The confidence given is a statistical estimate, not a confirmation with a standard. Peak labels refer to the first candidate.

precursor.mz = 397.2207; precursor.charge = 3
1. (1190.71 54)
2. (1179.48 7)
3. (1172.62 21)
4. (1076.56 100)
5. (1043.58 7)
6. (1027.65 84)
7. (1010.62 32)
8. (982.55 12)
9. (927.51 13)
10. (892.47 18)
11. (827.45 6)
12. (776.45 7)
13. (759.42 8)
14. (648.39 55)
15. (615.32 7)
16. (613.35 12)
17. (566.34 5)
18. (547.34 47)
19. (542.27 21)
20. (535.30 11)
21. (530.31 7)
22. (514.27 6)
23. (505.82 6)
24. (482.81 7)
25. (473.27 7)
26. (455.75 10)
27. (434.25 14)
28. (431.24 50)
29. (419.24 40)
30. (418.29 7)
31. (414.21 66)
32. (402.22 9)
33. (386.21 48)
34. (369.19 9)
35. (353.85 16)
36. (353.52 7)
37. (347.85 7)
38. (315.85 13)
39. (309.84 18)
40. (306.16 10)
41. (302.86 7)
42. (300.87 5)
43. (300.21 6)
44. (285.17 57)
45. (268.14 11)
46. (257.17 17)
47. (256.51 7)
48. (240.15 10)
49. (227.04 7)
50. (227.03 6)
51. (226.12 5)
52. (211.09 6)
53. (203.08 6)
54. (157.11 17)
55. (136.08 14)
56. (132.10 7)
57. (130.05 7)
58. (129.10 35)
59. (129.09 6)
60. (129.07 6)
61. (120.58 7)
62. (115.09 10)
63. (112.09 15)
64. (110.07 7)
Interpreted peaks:
y1 +L: 132.10
y3 +RM: 419.24
y4 +K: 547.34
y5 +T: 648.39
y6 +Q: 776.45
b2 +RQ: 285.17
b3 +E: 414.21
b4 +Q: 542.27
b7 +TKR: 927.51
y3-NH3: 402.22
y4-NH3: 530.31
y6-NH3: 759.42
b2-NH3: 268.14
b7-NH3²⁺: 455.75
a2: 257.17
a4: 514.27
imm(R-NH3): 112.09
Best hit: RQEQTKRML (confident, 99%)
Molecular formula: C48H88N18O15S | Mass error: +0.5 ppm | Intensity explained: 34% | Bonds covered: 7 of 8 | Taxon: Homo sapiens | Precursor neutral mass: 1188.640 Da | Order not shown by the fragments: R1-Q2

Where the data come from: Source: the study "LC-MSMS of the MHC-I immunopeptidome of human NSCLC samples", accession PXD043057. The sample analysed here came from Homo sapiens. Sample conditions: material: lung tumor tissue; clinical group: non-small cell lung carcinoma; extract: MHC class I immunoprecipitation (W6/32), eluted peptides. Keep in mind that nobody digested this sample with a protease before measuring it. Spectra were acquired on orbitrap.